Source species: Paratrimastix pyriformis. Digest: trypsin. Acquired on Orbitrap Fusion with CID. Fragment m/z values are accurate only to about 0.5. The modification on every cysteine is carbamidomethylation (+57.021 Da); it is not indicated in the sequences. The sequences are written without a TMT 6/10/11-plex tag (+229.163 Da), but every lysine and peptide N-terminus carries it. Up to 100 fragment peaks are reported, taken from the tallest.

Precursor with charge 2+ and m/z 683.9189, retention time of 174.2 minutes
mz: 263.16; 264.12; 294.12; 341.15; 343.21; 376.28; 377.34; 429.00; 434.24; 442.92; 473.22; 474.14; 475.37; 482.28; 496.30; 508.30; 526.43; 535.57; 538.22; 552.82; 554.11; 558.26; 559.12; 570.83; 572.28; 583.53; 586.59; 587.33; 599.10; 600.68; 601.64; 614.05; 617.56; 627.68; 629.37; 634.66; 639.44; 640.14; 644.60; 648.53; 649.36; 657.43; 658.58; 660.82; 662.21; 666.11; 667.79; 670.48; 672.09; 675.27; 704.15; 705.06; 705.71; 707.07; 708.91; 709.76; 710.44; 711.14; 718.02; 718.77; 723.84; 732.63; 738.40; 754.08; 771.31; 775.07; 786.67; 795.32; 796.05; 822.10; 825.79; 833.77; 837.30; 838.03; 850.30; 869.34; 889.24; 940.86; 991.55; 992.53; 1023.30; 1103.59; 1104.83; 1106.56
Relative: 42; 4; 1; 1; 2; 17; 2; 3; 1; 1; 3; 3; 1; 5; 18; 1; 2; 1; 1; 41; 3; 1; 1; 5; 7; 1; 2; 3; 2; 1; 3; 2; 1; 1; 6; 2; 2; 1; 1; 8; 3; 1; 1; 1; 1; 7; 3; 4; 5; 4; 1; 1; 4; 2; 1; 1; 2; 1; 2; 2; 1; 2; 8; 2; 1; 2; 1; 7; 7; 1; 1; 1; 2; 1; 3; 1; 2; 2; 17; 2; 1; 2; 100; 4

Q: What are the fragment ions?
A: y2 +PF 263.16, y3 +L 376.28, y5 +PV 572.28, y6 +G 629.37, b6 738.40, b7 +G 795.32, b9 +PV 991.55, b10 +L 1104.83, b3-NH3 496.30, a5 639.44, a6 710.44, y3 isotope 377.34, b9 isotope 992.53

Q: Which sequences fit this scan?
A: LLGGPAGPVLPF, probability 0.99

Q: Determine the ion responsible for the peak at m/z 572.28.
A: m/z: 572.28 | Ion: y5 | Description: the last 5 residues (PVLPF), charge 1+

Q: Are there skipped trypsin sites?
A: The peptide contains none.

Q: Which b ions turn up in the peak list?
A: b6, b7, b9 and b10.

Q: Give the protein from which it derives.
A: FYVE-type domain-containing protein (PAPYR_6498, A0ABQ8UFA3), residues 1514 to 1525.